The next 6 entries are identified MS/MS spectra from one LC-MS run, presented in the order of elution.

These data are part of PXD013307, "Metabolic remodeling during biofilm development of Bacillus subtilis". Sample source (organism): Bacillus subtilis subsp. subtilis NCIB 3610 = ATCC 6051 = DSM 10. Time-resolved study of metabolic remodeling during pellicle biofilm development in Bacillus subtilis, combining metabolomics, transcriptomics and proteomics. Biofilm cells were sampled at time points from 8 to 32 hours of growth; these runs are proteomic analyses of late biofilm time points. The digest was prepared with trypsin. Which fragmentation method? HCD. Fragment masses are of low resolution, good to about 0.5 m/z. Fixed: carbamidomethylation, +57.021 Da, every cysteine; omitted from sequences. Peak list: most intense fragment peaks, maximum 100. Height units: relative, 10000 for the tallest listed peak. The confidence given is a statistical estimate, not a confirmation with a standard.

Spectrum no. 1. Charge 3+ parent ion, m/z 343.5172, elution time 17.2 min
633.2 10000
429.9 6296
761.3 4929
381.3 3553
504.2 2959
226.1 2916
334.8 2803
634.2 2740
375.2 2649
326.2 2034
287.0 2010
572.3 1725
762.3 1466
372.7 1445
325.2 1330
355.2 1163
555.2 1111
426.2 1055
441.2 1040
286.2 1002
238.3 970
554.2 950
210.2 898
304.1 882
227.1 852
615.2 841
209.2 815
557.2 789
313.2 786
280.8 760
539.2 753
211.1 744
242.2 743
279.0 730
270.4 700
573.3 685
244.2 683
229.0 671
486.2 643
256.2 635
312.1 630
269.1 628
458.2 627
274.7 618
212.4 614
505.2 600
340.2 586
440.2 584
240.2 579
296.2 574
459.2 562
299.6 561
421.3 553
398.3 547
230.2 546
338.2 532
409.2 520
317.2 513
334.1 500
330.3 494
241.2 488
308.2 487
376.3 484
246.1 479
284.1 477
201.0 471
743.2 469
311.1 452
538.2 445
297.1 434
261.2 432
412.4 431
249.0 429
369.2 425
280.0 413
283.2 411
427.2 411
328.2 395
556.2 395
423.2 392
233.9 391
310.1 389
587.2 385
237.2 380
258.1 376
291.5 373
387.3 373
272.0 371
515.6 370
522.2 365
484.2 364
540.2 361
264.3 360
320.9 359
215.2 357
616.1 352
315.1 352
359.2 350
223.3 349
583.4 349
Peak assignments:
240.2 a3+
287.0 y2-NH3+ or y7+++
304.1 y2+
375.2 y3+
376.3 y3+ iso1
381.3 y6++
429.9 y7++
504.2 y4+
505.2 y4+ iso1
615.2 y5-H2O+
616.1 y5-H2O+ iso1
633.2 y5+
634.2 y5+ iso1
761.3 y6+
762.3 y6+ iso1
ID: GIPKEEAER (99%)

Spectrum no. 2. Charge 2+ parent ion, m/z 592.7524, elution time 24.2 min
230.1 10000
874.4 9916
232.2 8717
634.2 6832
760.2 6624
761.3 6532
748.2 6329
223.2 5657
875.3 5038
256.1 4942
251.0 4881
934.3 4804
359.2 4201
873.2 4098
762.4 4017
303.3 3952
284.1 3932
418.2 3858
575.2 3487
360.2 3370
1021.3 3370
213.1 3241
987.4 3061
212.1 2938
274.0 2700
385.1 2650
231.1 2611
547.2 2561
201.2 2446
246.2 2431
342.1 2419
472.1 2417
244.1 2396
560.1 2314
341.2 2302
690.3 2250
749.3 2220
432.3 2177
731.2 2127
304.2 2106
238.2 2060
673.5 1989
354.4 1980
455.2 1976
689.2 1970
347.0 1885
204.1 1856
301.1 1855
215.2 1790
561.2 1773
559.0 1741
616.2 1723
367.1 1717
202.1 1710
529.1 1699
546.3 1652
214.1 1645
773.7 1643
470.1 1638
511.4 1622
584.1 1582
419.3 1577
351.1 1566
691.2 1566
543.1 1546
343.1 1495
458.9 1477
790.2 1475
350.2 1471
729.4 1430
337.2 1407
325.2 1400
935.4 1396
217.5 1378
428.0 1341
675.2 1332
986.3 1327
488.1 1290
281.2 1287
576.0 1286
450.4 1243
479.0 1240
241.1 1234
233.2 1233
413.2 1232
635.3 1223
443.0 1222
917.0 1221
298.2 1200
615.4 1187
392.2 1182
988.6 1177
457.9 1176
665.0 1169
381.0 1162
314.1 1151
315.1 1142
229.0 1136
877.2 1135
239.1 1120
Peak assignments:
232.2 y2+
251.0 b2+
347.0 y3+
418.2 y4+
529.1 y5-H2O+
547.2 y5+
616.2 y6-H2O+
634.2 y6+
635.3 y6+ iso1
748.2 y7+
934.3 y8+
935.4 y8+ iso1
1021.3 y9+
ID: YSWNSEADGR (99%)

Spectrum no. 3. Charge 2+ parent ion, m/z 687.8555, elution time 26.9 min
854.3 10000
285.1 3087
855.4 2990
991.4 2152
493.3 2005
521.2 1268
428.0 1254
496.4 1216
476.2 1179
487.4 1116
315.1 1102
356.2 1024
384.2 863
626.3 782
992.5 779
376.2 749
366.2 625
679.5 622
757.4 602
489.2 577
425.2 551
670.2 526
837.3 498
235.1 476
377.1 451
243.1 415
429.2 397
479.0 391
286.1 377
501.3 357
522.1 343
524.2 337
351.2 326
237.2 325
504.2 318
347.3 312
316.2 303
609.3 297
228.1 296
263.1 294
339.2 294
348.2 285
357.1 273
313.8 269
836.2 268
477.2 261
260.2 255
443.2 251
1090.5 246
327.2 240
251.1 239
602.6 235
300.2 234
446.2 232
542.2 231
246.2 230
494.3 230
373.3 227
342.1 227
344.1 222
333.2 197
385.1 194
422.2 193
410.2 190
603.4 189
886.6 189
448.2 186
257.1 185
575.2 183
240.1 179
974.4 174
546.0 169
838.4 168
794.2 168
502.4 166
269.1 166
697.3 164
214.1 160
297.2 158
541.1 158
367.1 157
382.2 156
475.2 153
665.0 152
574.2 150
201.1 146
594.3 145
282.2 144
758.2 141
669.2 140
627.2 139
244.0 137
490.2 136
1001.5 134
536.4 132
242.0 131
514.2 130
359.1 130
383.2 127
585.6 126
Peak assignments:
285.1 b3+
356.2 a4+
366.2 b4-H2O+
376.2 y4+
384.2 b4+
385.1 b4+ iso1
428.0 y8++
487.4 y9-H2O++
489.2 y5+
490.2 y5+ iso1
493.3 a5+
496.4 y9++
504.2 b5-NH3+
521.2 b5+
522.1 b5+ iso1
609.3 y6-NH3+
626.3 y6+
627.2 y6+ iso1
757.4 y7+
758.2 y7+ iso1
837.3 y8-NH3+
838.4 y8-NH3+ iso1
854.3 y8+
855.4 y8+ iso1
991.4 y9+
992.5 y9+ iso1
1090.5 y10+
ID: GLNVHPMHIGGSR (99%)

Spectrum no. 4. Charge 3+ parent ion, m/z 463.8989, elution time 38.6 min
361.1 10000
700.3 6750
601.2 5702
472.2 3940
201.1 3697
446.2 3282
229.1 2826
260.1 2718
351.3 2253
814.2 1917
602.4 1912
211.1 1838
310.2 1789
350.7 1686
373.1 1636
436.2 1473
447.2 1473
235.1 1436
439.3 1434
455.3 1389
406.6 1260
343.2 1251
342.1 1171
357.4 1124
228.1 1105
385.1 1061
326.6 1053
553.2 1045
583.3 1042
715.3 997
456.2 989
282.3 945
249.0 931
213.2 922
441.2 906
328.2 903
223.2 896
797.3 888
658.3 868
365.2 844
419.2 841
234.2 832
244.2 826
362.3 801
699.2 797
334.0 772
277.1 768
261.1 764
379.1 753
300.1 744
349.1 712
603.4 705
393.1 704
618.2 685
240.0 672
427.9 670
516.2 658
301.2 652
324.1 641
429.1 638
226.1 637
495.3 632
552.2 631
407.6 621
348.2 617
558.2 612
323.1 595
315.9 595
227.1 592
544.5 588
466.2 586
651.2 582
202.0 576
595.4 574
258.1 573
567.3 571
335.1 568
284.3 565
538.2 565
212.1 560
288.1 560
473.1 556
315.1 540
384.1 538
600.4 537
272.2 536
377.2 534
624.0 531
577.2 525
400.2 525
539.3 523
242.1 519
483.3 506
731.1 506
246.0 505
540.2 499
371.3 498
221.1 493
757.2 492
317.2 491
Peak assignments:
260.1 y2+ or a2+
288.1 b2+
385.1 b3-NH3+
446.2 y3+
ID: WTNAEGEGVWIK (90%)

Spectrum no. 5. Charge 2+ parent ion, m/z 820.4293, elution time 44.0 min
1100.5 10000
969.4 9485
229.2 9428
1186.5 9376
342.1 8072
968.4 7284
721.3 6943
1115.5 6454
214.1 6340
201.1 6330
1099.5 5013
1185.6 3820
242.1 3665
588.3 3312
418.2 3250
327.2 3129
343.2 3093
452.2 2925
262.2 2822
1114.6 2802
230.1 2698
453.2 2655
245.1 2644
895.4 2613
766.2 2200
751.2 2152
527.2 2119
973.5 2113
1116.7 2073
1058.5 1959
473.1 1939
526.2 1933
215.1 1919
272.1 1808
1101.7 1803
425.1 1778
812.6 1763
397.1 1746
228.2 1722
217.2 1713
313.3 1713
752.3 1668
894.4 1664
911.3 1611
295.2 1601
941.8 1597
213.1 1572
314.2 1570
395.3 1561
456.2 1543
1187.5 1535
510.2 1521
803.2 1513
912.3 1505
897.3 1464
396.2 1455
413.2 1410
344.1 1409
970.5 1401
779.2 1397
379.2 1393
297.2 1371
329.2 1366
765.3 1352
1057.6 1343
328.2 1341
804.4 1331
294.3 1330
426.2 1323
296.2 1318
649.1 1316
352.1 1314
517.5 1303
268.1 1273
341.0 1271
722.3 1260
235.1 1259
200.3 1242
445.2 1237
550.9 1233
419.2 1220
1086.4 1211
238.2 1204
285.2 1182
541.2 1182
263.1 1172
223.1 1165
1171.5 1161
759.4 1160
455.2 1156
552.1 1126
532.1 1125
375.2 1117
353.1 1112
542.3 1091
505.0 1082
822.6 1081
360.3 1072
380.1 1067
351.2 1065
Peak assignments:
214.1 b2+
272.1 y2-NH3+
327.2 b3+
452.2 y3+
455.2 b4+
526.2 b5+
765.3 y6+
894.4 y7+
1057.6 y8+
1114.6 y9+
1185.6 y10+
ID: NVLQAGYELTVYNR (90%)

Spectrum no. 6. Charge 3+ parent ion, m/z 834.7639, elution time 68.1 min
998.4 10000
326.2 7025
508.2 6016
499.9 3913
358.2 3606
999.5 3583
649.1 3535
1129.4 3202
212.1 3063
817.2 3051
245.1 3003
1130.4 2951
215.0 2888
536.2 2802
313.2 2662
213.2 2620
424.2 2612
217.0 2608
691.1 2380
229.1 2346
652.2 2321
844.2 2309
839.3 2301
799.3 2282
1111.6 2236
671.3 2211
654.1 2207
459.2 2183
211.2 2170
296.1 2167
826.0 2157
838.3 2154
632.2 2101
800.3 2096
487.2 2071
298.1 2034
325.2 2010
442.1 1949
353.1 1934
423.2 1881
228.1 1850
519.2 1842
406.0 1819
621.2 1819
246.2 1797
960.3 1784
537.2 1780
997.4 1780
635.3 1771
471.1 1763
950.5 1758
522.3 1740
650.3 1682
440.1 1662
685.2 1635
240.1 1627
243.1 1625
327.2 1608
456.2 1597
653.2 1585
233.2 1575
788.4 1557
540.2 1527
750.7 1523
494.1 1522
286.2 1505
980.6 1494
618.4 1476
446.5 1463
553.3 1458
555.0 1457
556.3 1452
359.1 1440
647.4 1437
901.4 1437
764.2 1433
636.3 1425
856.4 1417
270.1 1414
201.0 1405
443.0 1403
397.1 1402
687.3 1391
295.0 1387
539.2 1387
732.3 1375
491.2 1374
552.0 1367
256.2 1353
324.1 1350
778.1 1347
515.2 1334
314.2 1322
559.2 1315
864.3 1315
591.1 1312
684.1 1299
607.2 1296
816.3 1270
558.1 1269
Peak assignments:
217.0 a2+
245.1 b2+
471.1 b4-H2O+
499.9 y8++
522.3 y4+
687.3 y11++ or b12-H2O++
844.2 b7+
901.4 y7+ or b8+
998.4 y8+
999.5 y8+ iso1
1111.6 y9+
ID: FPEDELLGIDYVIPDYTYLVK (99%)